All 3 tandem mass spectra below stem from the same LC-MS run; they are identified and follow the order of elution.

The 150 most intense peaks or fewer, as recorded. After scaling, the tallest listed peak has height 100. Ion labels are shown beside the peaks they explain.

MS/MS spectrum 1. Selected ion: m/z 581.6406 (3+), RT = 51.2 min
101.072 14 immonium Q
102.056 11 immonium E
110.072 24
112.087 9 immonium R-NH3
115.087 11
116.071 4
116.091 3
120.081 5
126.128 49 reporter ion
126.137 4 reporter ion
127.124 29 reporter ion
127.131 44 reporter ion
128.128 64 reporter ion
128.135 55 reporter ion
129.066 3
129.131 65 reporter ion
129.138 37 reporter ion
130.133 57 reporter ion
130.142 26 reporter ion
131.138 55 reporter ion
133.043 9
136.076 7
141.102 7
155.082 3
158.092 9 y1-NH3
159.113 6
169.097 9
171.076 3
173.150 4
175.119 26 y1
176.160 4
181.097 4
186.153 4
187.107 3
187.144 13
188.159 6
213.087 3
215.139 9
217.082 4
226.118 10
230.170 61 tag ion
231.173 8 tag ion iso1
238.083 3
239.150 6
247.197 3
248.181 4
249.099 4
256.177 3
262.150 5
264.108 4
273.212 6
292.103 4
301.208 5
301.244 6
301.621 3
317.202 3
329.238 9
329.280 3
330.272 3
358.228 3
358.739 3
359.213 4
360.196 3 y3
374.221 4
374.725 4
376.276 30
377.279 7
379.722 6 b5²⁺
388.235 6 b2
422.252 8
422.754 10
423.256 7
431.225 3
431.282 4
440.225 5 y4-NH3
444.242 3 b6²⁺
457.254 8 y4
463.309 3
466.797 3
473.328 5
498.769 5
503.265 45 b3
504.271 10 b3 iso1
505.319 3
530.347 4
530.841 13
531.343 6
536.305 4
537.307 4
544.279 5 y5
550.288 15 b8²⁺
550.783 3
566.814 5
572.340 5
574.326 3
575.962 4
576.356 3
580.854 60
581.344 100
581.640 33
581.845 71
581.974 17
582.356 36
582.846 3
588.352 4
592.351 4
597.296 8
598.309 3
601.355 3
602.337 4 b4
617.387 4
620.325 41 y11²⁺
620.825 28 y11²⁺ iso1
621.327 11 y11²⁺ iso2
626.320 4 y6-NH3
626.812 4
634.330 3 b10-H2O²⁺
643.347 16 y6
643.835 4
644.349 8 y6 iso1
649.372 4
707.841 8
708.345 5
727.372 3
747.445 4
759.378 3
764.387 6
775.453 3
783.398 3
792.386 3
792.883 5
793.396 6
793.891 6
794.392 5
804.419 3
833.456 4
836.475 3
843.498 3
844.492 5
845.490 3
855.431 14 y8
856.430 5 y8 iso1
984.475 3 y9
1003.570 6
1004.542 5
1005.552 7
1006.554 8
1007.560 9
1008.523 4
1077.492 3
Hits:
* [TMT6plex]-GTDVREPDVSPQGR at M+1, secure
Modified residues: a TMT 6/10/11-plex tag on the N-terminus; Explained intensity: 50%

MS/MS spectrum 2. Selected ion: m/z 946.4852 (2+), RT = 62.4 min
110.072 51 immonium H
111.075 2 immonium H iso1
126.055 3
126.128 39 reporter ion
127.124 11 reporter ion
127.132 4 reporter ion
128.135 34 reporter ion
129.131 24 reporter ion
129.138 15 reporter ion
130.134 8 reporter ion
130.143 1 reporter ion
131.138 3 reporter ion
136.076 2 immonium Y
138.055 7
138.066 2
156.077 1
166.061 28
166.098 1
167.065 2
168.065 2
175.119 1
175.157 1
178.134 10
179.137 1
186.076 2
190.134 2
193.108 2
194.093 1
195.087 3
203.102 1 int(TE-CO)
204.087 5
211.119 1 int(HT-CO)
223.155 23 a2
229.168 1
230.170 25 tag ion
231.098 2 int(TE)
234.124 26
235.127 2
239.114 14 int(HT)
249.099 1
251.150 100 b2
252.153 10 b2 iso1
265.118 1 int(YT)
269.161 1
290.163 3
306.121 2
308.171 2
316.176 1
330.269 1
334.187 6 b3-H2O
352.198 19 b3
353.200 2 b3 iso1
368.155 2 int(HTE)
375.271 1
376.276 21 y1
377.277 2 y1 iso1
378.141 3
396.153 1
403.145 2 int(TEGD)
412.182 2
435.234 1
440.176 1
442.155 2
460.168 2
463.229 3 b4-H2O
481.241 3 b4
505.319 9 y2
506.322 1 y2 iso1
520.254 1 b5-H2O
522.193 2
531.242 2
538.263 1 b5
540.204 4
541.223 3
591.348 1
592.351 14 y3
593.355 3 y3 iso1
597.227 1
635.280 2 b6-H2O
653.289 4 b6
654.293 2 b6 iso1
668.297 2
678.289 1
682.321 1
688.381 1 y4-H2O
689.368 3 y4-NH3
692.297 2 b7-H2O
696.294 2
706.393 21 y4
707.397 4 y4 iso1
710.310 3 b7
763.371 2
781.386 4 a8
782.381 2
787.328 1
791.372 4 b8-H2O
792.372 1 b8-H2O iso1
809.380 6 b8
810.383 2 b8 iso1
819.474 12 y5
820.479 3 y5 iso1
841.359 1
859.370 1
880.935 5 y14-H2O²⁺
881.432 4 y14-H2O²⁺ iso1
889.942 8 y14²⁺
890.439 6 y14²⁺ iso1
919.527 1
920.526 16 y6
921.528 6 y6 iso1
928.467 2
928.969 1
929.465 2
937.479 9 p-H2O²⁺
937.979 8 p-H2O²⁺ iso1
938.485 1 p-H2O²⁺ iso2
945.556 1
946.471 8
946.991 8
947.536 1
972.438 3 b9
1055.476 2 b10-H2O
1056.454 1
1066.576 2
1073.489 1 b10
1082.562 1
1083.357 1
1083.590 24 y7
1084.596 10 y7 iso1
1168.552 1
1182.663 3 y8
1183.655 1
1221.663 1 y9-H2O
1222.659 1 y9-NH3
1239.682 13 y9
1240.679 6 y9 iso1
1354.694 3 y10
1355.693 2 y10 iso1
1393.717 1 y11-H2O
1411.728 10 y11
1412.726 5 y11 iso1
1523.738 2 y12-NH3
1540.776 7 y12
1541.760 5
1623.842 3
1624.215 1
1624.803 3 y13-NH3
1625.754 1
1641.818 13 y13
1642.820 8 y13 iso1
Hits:
* LHTEGDGVYTLNSEK[TMT6plex], secure
Modified residues: a TMT 6/10/11-plex tag on K15; Explained intensity: 78%

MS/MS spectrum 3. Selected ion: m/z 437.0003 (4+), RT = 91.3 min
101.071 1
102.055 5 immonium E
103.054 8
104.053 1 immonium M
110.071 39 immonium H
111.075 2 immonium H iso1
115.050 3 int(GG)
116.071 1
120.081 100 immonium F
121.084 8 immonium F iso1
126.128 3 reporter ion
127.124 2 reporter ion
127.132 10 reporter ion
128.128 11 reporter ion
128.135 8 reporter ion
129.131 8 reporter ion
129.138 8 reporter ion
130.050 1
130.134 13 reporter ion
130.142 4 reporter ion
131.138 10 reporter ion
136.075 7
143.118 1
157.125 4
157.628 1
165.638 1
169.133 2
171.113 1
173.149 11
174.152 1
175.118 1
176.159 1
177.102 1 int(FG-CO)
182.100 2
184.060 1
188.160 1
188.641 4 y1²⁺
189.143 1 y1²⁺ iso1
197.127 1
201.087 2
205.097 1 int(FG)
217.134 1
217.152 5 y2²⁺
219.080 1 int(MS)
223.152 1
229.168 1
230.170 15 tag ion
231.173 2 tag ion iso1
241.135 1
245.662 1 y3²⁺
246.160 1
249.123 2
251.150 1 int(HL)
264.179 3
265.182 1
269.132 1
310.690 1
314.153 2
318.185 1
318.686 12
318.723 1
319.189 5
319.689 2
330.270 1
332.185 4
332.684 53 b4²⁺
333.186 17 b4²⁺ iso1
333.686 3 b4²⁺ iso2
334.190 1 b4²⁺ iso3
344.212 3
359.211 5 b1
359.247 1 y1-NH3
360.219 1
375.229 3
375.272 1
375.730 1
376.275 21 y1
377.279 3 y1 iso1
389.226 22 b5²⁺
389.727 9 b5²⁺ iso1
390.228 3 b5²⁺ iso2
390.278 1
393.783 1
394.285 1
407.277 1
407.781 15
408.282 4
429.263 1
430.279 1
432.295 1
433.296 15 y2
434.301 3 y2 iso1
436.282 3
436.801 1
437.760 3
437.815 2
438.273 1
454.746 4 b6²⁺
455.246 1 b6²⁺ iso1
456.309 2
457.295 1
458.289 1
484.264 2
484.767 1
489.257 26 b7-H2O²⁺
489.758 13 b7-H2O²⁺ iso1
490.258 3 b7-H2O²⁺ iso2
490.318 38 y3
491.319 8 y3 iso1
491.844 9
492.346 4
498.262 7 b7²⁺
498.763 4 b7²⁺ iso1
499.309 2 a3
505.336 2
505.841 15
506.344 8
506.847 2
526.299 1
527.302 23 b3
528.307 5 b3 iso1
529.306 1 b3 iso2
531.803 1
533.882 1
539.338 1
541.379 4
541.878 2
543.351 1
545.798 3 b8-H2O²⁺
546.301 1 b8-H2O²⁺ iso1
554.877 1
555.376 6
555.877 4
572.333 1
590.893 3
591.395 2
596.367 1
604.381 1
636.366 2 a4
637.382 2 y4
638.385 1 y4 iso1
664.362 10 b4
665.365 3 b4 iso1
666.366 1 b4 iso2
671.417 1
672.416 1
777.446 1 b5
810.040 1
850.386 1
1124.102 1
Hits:
* [TMT6plex]-EPAHLMSLFGGK[TMT6plex], secure
Modified residues: a TMT 6/10/11-plex tag on the N-terminus and a TMT 6/10/11-plex tag on K12; Explained intensity: 73%

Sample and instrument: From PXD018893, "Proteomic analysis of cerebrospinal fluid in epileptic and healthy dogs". Material from Canis lupus familiaris was analysed. Cerebrospinal fluid proteomes of healthy dogs, dogs with idiopathic epilepsy with or without antiepileptic medication, and dogs with seizures due to structural brain abnormalities were compared. Individual samples were TMT-labelled and multiplexed with a pooled internal standard. Conditions of this sample: material: cerebrospinal fluid. Protease for the digest: trypsin. What were the spectra measured on? Q Exactive Plus.